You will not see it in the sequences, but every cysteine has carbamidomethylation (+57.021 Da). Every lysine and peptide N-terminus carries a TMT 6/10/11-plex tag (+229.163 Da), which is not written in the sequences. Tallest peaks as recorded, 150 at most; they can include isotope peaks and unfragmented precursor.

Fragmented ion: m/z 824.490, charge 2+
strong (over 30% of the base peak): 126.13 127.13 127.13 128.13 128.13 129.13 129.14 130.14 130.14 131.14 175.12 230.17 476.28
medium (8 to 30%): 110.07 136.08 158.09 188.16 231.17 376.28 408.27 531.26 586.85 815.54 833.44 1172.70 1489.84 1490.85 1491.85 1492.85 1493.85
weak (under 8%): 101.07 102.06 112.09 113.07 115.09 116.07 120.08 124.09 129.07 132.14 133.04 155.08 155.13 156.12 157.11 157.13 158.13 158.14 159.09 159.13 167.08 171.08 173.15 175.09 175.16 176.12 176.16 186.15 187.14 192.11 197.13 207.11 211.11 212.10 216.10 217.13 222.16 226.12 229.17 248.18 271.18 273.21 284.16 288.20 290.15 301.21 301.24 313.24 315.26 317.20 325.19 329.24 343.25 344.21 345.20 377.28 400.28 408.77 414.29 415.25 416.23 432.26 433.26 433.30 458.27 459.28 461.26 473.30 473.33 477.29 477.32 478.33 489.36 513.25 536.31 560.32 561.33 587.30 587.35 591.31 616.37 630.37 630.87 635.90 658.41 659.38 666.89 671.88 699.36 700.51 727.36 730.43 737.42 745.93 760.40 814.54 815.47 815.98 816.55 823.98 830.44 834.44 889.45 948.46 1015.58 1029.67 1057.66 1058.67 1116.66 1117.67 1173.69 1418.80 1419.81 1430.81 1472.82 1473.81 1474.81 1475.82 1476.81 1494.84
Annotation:
175.12 → y1+ +R
288.20 → y2+ +L
476.28 → y4+ +ST
591.31 → y5+ +D
833.44 → y7+ +LE
948.46 → y8+ +D
343.25 → b1+ +L
700.51 → b2+ +K
815.54 → b3+ +D
1057.66 → b5+ +LE
1172.70 → b6+ +D
586.85 → b6++
630.37 → b7++ +S
157.11 → y1-H2O+
158.09 → y1-NH3+
271.18 → y2-NH3+
458.27 → y4-H2O+
671.88 → b8-H2O++
315.26 → a1+
1029.67 → a5+
815.98 → parent-NH3++
102.06 → imm E
112.09 → imm R-NH3
230.17 → whole tag
126.13 → reporter
127.13 → reporter
127.13 → reporter
128.13 → reporter
128.13 → reporter
129.13 → reporter
129.14 → reporter
130.14 → reporter
130.14 → reporter
131.14 → reporter
132.14 → reporter isotope
231.17 → whole tag isotope
459.28 → y4-H2O+ isotope
477.29 → y4+ isotope
587.35 → b6++ isotope
630.87 → b7++ isotope
816.55 → b3+ isotope
834.44 → y7+ isotope
1058.67 → b5+ isotope
1173.69 → b6+ isotope
Sequence: LKDLEDSTLR
Match confidence: almost certain
PTMs: only the fixed ones; Calculated mass: 1646.9609 Da; Intensity explained: 72%; Protein: Inhibitor of nuclear factor kappa-B kinase-interacting protein (Ikbip, Q9DBZ1); Protein positions: 199-208; Observed mass: 1646.965 Da; Residues the ladder does not order: L4-E5

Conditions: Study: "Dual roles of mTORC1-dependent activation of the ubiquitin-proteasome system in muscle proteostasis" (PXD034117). The analysed material came from Mus musculus. Sample details: material: skeletal muscle. Cleaved with trypsin. Acquisition was done on Q Exactive HF.